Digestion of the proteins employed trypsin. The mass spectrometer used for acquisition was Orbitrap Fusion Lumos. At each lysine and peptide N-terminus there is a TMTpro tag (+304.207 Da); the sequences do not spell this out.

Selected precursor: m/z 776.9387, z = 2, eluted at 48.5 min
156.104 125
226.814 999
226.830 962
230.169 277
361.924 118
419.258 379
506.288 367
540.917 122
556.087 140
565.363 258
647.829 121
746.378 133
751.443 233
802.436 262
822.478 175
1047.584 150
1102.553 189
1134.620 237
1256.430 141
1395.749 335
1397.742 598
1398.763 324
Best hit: NSPQAWNK (confident)
Elemental formula: C57[13C]14H111N15[15N]4O19 | Calculated mass: 1551.8655 Da | Matched intensity: 34% | Backbone bonds with an ion: 6 of 7 | Observed mass: 1551.863 Da | Peptide ends: one end was not made by the enzyme | Order taken from the database: P3-Q4
Fragment assignments:
b1+	419.258
b2+	506.288
y2+	565.363
y3+	751.443
b5+	802.436
y4+	822.478
y6+	1047.584
b7+	1102.553
y7+	1134.620